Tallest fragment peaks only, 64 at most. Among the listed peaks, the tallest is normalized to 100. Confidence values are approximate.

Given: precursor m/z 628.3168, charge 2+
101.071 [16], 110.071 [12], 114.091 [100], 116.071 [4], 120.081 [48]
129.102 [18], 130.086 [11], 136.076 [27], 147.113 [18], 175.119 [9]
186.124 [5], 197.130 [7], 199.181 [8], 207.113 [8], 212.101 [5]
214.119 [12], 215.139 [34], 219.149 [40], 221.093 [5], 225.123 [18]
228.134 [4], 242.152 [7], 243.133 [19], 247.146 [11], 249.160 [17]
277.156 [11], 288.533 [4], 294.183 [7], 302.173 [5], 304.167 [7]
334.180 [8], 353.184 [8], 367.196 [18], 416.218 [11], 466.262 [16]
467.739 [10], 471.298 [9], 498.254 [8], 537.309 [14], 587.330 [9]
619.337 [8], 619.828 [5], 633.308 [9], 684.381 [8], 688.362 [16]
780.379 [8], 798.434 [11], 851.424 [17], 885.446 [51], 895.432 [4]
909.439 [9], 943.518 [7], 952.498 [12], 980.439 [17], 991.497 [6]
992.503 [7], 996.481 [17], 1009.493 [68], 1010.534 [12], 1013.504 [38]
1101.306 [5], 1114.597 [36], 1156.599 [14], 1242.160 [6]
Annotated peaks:
101.071: immonium Q
114.091: a1
120.081: immonium F
129.102: y1-H2O
130.086: y1-NH3
136.076: immonium Y
147.113: y1
215.139: a2
221.093: int. GY
225.123: b2-H2O
228.134: int. AVG
243.133: b2
334.180: y6-NH3²⁺
353.184: b3-H2O
367.196: y3
466.262: y4
498.254: y9-H2O²⁺
537.309: y5
684.381: y6
885.446: y8
996.481: y9-NH3
1013.504: y9
Putative peptide: [Acetyl]-VTQSNFAVGYK, 99%
Mods: acetylation on the N-terminus; Elemental formula: C57H86N14O18; Precursor error: -4.3 ppm; Species: Homo sapiens; Neutral mass: 1254.619 Da; Residues whose order the peaks leave open: V1-T2, S4-N5, G9-Y10

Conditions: The specimen is from Homo sapiens. The digest was prepared with trypsin. Peptides were fragmented with HCD.